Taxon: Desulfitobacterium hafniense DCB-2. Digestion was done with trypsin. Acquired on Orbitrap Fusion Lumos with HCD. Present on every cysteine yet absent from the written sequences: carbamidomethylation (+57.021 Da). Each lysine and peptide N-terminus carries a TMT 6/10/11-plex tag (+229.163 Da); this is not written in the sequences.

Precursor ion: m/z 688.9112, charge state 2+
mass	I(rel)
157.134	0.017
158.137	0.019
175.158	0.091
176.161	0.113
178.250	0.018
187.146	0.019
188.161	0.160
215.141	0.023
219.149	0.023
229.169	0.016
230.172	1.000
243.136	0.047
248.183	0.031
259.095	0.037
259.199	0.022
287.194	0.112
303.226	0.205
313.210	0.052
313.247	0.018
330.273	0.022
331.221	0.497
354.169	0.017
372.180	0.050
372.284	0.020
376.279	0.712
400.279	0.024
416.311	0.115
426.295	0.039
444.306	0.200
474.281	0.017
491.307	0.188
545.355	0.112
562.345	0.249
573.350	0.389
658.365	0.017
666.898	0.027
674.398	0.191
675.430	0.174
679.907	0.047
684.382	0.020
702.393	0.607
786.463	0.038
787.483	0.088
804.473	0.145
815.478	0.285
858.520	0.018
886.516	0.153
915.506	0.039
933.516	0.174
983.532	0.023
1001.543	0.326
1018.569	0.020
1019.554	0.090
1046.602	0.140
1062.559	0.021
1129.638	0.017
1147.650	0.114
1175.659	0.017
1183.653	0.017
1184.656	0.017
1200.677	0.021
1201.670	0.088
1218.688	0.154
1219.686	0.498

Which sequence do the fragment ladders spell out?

From precursor m/z 688.9112 and charge 2+, the neutral mass comes to 1375.808 Da.

With water plus a proton (19.018) as the starting point, the y ladder from the C-terminus reads:
y1 376.279: +357.261 = K(+229.16)
y2 491.307: +115.028 = D
y3 562.345: +71.038 = A
y4 675.430: +113.085 = L/I
y5 804.473: +129.043 = E
y6 933.516: +129.043 = E
y7 1046.602: +113.086 = L/I
Remaining mass between the last y ion and MH+: 330.21 = T with the terminal +229.16

Reading the b ions from the N-terminus, with a proton (1.007) as the start:
b1 331.221: +330.214 = T with the terminal +229.16
b2 444.306: +113.085 = L/I
b3 573.350: +129.044 = E
b4 702.393: +129.043 = E
b5 815.478: +113.085 = L/I
b6 886.516: +71.038 = A
b7 1001.543: +115.027 = D
Between the last b ion and the whole peptide (MH+ - H2O): 357.26 = K(+229.16)

It matches TIEELADK, which is 1375.796 Da by calculation. Telling L from I takes more than these masses.

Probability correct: 0.99
Ions assigned: {"230.172": "cleaved tag", "376.279": "y1", "702.393": "b4", "331.221": "b1", "573.350": "b3", "1001.543": "b7", "815.478": "b5", "562.345": "y3", "303.226": "a1", "444.306": "b2", "674.398": "a4", "491.307": "y2", "675.430": "y4", "933.516": "y6", "886.516": "b6", "804.473": "y5", "1046.602": "y7", "416.311": "a2", "545.355": "a3", "787.483": "a5", "372.180": "internal IEE", "679.907": "precursor-18^2+", "243.136": "internal IE", "426.295": "b2-18", "915.506": "y6-18", "786.463": "y5-18", "259.095": "internal EE", "983.532": "b7-18", "215.141": "internal IE-28", "684.382": "b4-18", "858.520": "a6", "474.281": "y2-17", "354.169": "internal IEE-18"}